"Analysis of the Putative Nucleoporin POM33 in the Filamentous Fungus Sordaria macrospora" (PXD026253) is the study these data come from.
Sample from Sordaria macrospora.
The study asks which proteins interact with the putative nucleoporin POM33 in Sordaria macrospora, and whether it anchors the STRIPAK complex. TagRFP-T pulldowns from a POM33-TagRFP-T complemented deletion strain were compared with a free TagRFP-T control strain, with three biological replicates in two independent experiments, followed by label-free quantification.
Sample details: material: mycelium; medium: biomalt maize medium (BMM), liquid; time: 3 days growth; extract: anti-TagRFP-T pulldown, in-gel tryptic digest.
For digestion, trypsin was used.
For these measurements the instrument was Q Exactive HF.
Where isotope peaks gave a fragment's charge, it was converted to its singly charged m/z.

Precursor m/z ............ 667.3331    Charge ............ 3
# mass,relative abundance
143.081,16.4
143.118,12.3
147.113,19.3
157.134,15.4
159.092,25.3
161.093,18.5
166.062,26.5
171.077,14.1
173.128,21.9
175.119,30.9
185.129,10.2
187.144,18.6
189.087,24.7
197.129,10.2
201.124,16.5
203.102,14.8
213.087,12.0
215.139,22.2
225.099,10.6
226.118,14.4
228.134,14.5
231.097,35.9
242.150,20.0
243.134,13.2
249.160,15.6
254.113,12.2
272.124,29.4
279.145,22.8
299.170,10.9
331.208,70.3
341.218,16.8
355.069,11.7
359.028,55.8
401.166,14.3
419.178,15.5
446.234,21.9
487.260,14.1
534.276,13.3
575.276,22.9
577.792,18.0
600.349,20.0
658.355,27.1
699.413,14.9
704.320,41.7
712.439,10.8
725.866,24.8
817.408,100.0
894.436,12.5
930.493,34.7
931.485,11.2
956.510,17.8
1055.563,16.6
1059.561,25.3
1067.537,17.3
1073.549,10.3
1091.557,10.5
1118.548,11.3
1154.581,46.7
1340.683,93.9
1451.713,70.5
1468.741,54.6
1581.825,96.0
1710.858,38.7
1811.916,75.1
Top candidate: STTEIQSVSHIIEEN[+0.9840]GVR (99%)
Molecular formula: C83H138N24O33
Error: -4.2 ppm
Share of listed intensity explained: 66%
Cleavages seen: 14 of 17
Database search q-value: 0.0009
Source protein: Septin-type G domain-containing protein (SMACR_07250, A0A8S8ZL70)
Location: 74-91
Order not fixed by the main ion series: S1-T2, S7-V8, G16-V17
Peak identities: 161.093 = a2, 171.077 = b2-H2O, 175.119 = y1, 189.087 = b2, 203.102 = int. TT, 213.087 = int. TE-H2O, 215.139 = int. EI-CO, 225.099 = int. SH, 231.097 = int. TE, 242.150 = int. IQ, 243.134 = int. EI, 272.124 = b3-H2O, 331.208 = y3, 401.166 = b4-H2O, 419.178 = b4, 446.234 = y4, 534.276 = y9(2+), 575.276 = y5, 577.792 = y10(2+), 704.320 = y6, 725.866 = y13-H2O(2+), 817.408 = y7, 930.493 = y8, 1067.537 = y9, 1154.581 = y10, 1340.683 = y12, 1451.713 = y13-NH3, 1468.741 = y13, 1581.825 = y14, 1710.858 = y15, 1811.916 = y16